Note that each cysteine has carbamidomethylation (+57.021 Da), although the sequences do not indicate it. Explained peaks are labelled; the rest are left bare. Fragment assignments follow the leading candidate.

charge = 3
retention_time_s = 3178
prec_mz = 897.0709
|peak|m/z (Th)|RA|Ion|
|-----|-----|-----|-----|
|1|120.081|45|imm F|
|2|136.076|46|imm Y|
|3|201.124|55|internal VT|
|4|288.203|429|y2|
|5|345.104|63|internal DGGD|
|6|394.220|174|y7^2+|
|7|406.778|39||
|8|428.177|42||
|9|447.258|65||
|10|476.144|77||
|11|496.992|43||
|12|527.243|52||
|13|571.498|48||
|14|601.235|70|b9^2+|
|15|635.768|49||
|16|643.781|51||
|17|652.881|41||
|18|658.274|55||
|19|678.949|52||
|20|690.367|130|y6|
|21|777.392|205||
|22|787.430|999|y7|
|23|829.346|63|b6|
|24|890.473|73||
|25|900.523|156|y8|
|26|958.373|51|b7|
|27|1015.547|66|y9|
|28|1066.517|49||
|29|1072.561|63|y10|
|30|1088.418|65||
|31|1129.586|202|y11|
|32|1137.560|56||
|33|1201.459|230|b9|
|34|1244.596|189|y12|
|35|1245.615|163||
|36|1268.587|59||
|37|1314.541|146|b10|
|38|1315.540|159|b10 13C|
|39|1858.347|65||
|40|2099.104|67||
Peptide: YFSHYMEENLMDGGDLPSVTDIR - 99%
Modifications: none
Molecular formula: C117H173N29O40S2
Precursor mass error: +2.7 ppm
From protein: Serine/threonine-protein kinase PLK2 (PLK2, Q9NYY3)
Position in protein: 574-596
Measured neutral mass: 2688.191 Da

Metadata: Organism of origin: Homo sapiens. Protein digestion was performed with trypsin. MS/MS fragmentation: HCD.